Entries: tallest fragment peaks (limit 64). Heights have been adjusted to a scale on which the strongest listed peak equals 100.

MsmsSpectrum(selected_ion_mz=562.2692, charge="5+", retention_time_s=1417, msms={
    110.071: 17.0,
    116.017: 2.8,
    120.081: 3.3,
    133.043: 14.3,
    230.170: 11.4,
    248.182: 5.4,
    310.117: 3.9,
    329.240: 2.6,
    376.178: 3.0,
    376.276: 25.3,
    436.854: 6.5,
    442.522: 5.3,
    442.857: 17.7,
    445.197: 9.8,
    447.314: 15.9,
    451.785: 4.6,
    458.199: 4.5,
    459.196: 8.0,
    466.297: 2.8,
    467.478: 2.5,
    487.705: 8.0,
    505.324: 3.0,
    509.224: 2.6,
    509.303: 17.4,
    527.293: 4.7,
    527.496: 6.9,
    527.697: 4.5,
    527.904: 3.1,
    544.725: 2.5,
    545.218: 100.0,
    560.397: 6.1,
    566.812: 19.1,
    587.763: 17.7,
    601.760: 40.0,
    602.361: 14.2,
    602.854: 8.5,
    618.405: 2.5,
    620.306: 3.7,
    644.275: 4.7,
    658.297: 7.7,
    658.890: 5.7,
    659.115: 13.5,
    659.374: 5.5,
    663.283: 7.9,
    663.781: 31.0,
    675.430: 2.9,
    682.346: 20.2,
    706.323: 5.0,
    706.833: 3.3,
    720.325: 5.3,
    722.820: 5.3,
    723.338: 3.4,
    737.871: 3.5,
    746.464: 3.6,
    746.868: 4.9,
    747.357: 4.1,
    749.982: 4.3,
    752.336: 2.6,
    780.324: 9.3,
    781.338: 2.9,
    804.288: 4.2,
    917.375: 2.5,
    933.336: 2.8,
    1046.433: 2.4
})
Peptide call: [TMT6plex]-TEC[Carbamidomethyl]C[Carbamidomethyl]HGDLLEC[Carbamidomethyl]ADDRADLAK[TMT6plex], probability 99%
Modified residues: a TMT 6/10/11-plex tag on the N-terminus, carbamidomethylation on C3, carbamidomethylation on C4, carbamidomethylation on C11 and a TMT 6/10/11-plex tag on K20
Elemental formula: C108[13C]8H189N31[15N]2O41S3
Calculated monoisotopic mass: 2806.3090 Da
Error: +0.2 ppm
Bond coverage: 15 of 19
From protein: Albumin (ALB, P02768)
Position in protein: 267-286
Peptide ends: one end was not made by the enzyme
Annotated peaks: 110.071 imm H, 133.043 imm C(cam), 230.170 intact tag, 310.117 int. HGD, 376.276 y1, 447.314 y2, 451.785 y6++, 458.199 int. ADDR, 459.196 b5++, 487.705 b6++, 509.303 y7++, 545.218 b7++, 560.397 y3, 566.812 y8++, 601.760 b8++, 658.297 b9++, 675.430 y4, 682.346 y10++, 722.820 b10++, 746.464 y5, 746.868 y11++, 749.982 b17+++, 780.324 b4, 917.375 b5

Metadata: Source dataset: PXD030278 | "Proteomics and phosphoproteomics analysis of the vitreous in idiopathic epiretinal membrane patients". The sample comes from Homo sapiens. Digestion was done with trypsin. MS instrument: Orbitrap Exploris 480 | fragmentation: HCD.